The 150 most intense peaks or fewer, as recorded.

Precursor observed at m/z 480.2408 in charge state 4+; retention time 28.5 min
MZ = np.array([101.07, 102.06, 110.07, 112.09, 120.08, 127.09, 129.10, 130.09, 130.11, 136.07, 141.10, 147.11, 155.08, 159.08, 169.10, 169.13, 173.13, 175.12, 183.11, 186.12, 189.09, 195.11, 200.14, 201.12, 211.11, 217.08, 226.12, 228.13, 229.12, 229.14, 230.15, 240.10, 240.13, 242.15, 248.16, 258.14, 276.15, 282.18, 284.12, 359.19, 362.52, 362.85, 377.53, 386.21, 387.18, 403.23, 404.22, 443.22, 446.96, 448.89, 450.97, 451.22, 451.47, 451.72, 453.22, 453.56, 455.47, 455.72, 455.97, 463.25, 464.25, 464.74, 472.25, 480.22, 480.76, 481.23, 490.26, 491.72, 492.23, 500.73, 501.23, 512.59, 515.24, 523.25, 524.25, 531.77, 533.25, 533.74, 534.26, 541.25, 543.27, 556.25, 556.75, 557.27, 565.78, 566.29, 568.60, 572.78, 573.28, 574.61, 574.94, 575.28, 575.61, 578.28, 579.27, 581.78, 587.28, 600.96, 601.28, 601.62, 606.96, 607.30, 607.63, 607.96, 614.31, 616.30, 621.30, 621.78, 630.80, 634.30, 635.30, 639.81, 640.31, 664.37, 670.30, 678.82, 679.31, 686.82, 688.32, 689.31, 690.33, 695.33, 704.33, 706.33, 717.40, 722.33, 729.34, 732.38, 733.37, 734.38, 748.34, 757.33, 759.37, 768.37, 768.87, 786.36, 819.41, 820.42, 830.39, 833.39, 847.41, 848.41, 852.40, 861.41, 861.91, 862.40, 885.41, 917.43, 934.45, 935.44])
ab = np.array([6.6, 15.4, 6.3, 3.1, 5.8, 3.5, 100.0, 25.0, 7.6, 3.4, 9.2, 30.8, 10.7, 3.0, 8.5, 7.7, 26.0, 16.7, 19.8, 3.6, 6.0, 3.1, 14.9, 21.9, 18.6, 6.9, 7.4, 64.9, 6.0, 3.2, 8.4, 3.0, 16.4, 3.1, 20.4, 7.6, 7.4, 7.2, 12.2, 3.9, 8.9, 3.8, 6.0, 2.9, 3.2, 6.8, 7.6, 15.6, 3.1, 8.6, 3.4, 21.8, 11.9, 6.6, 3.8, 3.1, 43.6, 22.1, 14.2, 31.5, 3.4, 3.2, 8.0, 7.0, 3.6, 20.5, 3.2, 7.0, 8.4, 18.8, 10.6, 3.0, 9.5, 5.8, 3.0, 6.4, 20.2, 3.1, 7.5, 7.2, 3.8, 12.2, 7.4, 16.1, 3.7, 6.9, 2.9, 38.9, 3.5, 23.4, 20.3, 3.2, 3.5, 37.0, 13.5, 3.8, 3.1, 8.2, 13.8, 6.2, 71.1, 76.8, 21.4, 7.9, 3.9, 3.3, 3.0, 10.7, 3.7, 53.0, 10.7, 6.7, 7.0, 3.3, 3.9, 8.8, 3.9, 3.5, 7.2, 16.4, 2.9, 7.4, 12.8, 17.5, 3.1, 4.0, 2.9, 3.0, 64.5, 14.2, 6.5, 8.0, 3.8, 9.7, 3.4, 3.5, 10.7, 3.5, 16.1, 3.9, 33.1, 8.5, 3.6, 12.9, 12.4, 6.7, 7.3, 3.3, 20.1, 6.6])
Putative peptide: VPGEKESEKDLQDSQTK - 0.99
Chemical formula: C79H132N22O33
Calculated mass: 1916.9327 Da
Precursor error: +0.7 ppm
Cleavages seen: 13 of 16
Measured neutral mass: 1916.934 Da
Fragment ions: y1 at 147.11, y2 at 248.16, y4 at 463.25, y5 at 578.28, y6 at 706.33, y7 at 819.41, y8 at 934.45, y9^2+ at 531.77, y11^2+ at 639.81, y12^2+ at 704.33, y13^2+ at 768.37, y13^3+ at 512.59, y15^2+ at 861.41, y15^3+ at 574.61, y16^3+ at 606.96, y16^4+ at 455.47, y1-18 at 129.10, y1-17 at 130.09, y2-18 at 230.15, y3-17 at 359.19, y6-18 at 688.32, y6-17 at 689.31, y8-17 at 917.43, y12-18^2+ at 695.33, y13-18^2+ at 759.37, y15-18^2+ at 852.40, a2 at 169.13, internal-PGE at 284.12, internal-EKE at 387.18, Imm-Q at 101.07, Imm-E at 102.06, y1-18 13C at 130.11, y16^4+ 13C at 455.72, y16^4+ 13C2 at 455.97, y4 13C at 464.25, y15^3+ 13C at 574.94, y15^3+ 13C2 at 575.28, y15^3+ 13C3 at 575.61, y5 13C at 579.27, y16^3+ 13C at 607.30, y16^3+ 13C2 at 607.63, y16^3+ 13C3 at 607.96, y11^2+ 13C at 640.31, y7 13C at 820.42, y15^2+ 13C at 861.91

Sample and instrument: Sample source (organism): Homo sapiens. Experimental condition: material: ejaculated spermatozoa. Digestion: trypsin. Ion dissociation was performed by HCD.